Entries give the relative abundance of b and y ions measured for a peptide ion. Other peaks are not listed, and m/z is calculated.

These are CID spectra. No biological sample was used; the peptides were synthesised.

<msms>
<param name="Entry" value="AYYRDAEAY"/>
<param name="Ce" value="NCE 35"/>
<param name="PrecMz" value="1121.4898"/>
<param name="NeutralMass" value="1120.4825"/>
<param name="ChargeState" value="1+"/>
<mz>382.161 398.171 554.272 568.225 669.299 724.326 740.336 869.379 887.389 940.416 1050.453</mz>
<abundance>1 1 15 1 41 7 14 100 12 30 2</abundance>
<ion>"y3" "b3" "b4" "y5" "b5" "y6" "b6" "b7" "y7" "b8" "y8"</ion>
</msms>

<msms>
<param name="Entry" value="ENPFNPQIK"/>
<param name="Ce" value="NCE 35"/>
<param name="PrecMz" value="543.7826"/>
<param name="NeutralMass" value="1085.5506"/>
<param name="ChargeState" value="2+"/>
<mz>243.158 244.093 260.197 300.179 341.146 373.713 388.255 422.240 479.261 485.308 488.214 599.351 602.257 746.420 827.368 843.472 940.452 957.515</mz>
<abundance>1 10 2 1 1 1 3 77 2 100 2 17 4 4 1 47 3 1</abundance>
<ion>"y4(2+)" "b2" "y2" "y5(2+)" "b3" "y6(2+)" "y3" "y7(2+)" "y8(2+)" "y4" "b4" "y5" "b5" "y6" "b7" "y7" "b8" "y8"</ion>
</msms>

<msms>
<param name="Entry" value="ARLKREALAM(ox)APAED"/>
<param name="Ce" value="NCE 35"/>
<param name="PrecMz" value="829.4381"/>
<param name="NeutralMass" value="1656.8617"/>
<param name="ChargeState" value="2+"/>
<mz>263.087 334.124 341.230 413.256 431.177 469.325 502.214 505.317 578.835 595.280 614.353 625.426 649.250 662.880 698.398 715.869 720.287 754.468 762.919 904.408 938.589 1009.627 1033.451 1156.662 1189.552 1227.699 1317.647 1430.731</mz>
<abundance>1 1 1 4 12 6 8 4 5 1 13 11 3 1 6 1 3 16 100 2 4 4 3 2 3 2 1 3</abundance>
<ion>"y2" "y3" "b3" "b7(2+)" "y4" "b4" "y5" "b9(2+)" "b10(2+)" "y11(2+)" "b11(2+)" "b5" "y6" "b12(2+)" "b13(2+)" "y13(2+)" "y7" "b6" "b14(2+)" "y9" "b8" "b9" "y10" "b10" "y11" "b11" "y12" "y13"</ion>
</msms>

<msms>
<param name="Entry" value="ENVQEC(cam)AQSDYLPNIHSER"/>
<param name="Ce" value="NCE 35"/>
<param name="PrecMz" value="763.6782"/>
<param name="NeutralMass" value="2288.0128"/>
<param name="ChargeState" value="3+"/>
<mz>244.093 264.630 304.162 321.172 343.161 378.193 391.194 426.720 471.220 483.262 528.253 564.793 600.262 622.307 641.337 665.823 729.852 755.379 831.330 845.386 852.432 909.907 949.921 959.389 965.516 993.437 1046.421 1057.958 1080.492 1128.580 1161.448 1243.607 1324.511 1330.639 1437.595 1458.697 1529.734 1534.648 1761.775</mz>
<abundance>2 1 1 1 3 1 3 52 2 13 7 12 4 8 3 33 24 3 1 86 22 100 1 1 28 1 1 1 1 3 3 1 2 2 2 1 1 1 1</abundance>
<ion>"b2" "y4(2+)" "y2" "y5(2+)" "b3" "y6(2+)" "y3" "y7(2+)" "b4" "y8(2+)" "y4" "y9(2+)" "b5" "y10(2+)" "y5" "y11(2+)" "y12(2+)" "y6" "b7" "y14(2+)" "y7" "y15(2+)" "b16(2+)" "b8" "y8" "b17(2+)" "b9" "b18(2+)" "y18(2+)" "y9" "b10" "y10" "b11" "y11" "b12" "y12" "y13" "b13" "b15"</ion>
</msms>

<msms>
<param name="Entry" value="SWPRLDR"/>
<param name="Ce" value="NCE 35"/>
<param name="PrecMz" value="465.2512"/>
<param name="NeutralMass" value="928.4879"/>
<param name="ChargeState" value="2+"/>
<mz>175.119 264.140 274.119 280.169 290.146 328.696 371.171 403.230 421.735 527.273 559.331 640.357 656.384 755.383 842.463</mz>
<abundance>50 1 21 1 2 45 1 7 3 4 1 22 9 100 1</abundance>
<ion>"y1" "b4(2+)" "b2" "y4(2+)" "y2" "y5(2+)" "b3" "y3" "y6(2+)" "b4" "y4" "b5" "y5" "b6" "y6"</ion>
</msms>

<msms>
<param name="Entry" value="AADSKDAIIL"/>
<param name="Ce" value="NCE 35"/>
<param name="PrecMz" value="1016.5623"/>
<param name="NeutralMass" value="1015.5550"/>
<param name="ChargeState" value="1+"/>
<mz>345.140 358.270 429.307 473.235 544.334 588.262 659.299 672.429 759.461 772.384 874.488 885.468 945.525</mz>
<abundance>1 1 1 4 1 8 12 1 9 80 2 100 1</abundance>
<ion>"b4" "y3" "y4" "b5" "y5" "b6" "b7" "y6" "y7" "b8" "y8" "b9" "y9"</ion>
</msms>

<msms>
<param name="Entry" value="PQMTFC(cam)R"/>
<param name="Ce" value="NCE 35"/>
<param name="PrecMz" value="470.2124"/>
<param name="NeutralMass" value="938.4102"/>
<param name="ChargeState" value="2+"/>
<mz>175.119 226.119 292.136 335.150 357.159 421.686 458.207 482.218 583.266 605.275 714.306 765.306 842.365</mz>
<abundance>4 53 2 5 23 6 7 11 28 4 100 3 13</abundance>
<ion>"y1" "b2" "y4(2+)" "y2" "b3" "y6(2+)" "b4" "y3" "y4" "b5" "y5" "b6" "y6"</ion>
</msms>

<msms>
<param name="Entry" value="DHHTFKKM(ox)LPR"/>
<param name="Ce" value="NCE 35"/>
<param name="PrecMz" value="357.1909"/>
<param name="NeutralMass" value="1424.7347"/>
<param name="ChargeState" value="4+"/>
<mz>127.050 130.722 136.589 164.405 175.119 193.132 195.580 213.428 220.800 246.104 253.093 256.126 263.499 272.172 298.824 312.521 319.638 346.204 383.685 385.531 390.152 391.890 394.744 417.882 468.278 491.200 518.802 521.250 532.291 587.332 626.319 638.268 660.386 766.363 788.481</mz>
<abundance>1 1 2 1 12 2 4 2 2 4 10 3 3 33 7 16 15 100 6 29 15 15 30 5 15 3 10 1 3 1 1 1 2 1 1</abundance>
<ion>"b2(2+)" "b3(3+)" "y2(2+)" "b4(3+)" "y1" "y3(2+)" "b3(2+)" "b5(3+)" "y5(3+)" "b4(2+)" "b2" "b6(3+)" "y6(3+)" "y2" "b7(3+)" "y7(3+)" "b5(2+)" "y8(3+)" "b6(2+)" "b9(3+)" "b3" "y9(3+)" "y6(2+)" "b10(3+)" "y7(2+)" "b4" "y8(2+)" "b8(2+)" "y4" "y9(2+)" "b10(2+)" "b5" "y5" "b6" "y6"</ion>
</msms>

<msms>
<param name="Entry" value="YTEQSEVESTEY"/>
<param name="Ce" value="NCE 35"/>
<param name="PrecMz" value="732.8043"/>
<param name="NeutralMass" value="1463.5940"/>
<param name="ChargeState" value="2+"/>
<mz>265.118 311.124 394.161 412.171 499.203 522.219 609.251 628.246 727.314 738.294 837.362 856.357 943.389 966.405 1053.437 1071.448 1154.485 1200.490 1283.527</mz>
<abundance>1 14 2 7 30 9 9 47 1 9 44 6 8 37 15 1 100 1 22</abundance>
<ion>"b2" "y2" "b3" "y3" "y4" "b4" "b5" "y5" "y6" "b6" "b7" "y7" "y8" "b8" "b9" "y9" "b10" "y10" "b11"</ion>
</msms>

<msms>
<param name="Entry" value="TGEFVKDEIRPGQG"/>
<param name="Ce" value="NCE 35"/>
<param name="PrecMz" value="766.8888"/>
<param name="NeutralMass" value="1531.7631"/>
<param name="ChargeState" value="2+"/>
<mz>261.119 288.119 358.172 389.193 435.187 436.217 500.265 510.256 514.273 534.256 588.306 623.333 627.357 636.833 662.351 665.344 687.854 716.365 729.373 756.400 777.378 871.427 906.420 999.522 1019.504 1098.590 1175.605 1245.659 1272.658 1329.680</mz>
<abundance>1 12 17 4 14 10 5 2 34 14 4 38 48 6 7 4 7 9 25 19 6 93 20 100 17 32 44 7 2 1</abundance>
<ion>"y3" "b3" "y4" "b7(2+)" "b4" "y8(2+)" "y9(2+)" "b9(2+)" "y5" "b5" "b10(2+)" "y11(2+)" "y6" "b11(2+)" "b6" "b12(2+)" "y12(2+)" "y13(2+)" "b13(2+)" "y7" "b7" "y8" "b8" "y9" "b9" "y10" "b10" "y11" "b11" "b12"</ion>
</msms>

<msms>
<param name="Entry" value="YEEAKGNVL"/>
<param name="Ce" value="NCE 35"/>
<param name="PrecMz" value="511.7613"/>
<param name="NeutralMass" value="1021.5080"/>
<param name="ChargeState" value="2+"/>
<mz>231.170 293.113 311.148 339.658 345.213 365.708 396.680 402.235 422.156 430.230 446.214 493.193 530.330 601.367 621.288 678.309 730.409 792.352 859.452 891.421</mz>
<abundance>4 63 1 1 1 1 4 4 13 2 55 17 7 22 8 1 100 10 5 36</abundance>
<ion>"y2" "b2" "b5(2+)" "b6(2+)" "y3" "y7(2+)" "b7(2+)" "y4" "b3" "y8(2+)" "b8(2+)" "b4" "y5" "y6" "b5" "b6" "y7" "b7" "y8" "b8"</ion>
</msms>